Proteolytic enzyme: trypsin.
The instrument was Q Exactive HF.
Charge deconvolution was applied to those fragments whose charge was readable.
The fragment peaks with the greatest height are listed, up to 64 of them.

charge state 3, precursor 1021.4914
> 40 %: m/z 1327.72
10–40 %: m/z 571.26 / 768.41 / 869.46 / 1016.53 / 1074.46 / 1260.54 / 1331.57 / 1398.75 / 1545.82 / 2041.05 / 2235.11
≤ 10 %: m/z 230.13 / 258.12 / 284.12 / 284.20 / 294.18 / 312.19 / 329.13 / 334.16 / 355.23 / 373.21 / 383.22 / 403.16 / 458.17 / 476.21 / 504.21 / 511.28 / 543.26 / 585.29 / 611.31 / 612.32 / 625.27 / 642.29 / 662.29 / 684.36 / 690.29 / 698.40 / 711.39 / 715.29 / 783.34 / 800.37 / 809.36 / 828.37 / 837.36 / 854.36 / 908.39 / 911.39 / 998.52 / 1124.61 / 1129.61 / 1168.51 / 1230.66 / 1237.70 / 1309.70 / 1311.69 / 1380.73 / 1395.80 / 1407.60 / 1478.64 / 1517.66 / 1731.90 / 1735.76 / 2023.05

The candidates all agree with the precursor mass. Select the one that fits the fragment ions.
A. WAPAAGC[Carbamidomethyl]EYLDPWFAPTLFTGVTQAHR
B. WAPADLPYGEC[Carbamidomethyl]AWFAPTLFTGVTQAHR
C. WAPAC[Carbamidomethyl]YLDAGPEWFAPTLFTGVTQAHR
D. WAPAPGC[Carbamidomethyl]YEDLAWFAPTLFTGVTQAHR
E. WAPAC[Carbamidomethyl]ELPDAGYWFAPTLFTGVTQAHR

Pick E, WAPAC[Carbamidomethyl]ELPDAGYWFAPTLFTGVTQAHR. The b and y ion matches total 17 for A, 18 for B, 17 for C, 18 for D and 21 for E.

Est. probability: 99%
Marked peaks: y3 +AHR 383.22, y4 +Q 511.28, y5 +T 612.32, y6 +V 711.39, y7 +G 768.41, y8 +T 869.46, y9 +F 1016.53, y10 +L 1129.61, y11 +T 1230.66, y12 +P 1327.72, y13 +A 1398.75, y14 +F 1545.82, y15 +W 1731.90, y20 2235.11, b2 +WA 258.12, b6 715.29, b7 +L 828.37, b11 1168.51, b12 +Y 1331.57, b13 +W 1517.66, b15 +FA 1735.76, y9-H2O 998.52, y12-H2O 1309.70, y13-H2O 1380.73, a2 230.13, a7 800.37, internal PDA 284.12, internal PAC[Carbamidomethyl] 329.13, internal WF 334.16, internal C[Carbamidomethyl]EL 403.16, internal PAC[Carbamidomethyl]E 458.17, internal PDAGY 504.21, internal PAC[Carbamidomethyl]EL 571.26, internal PDAGYW 690.29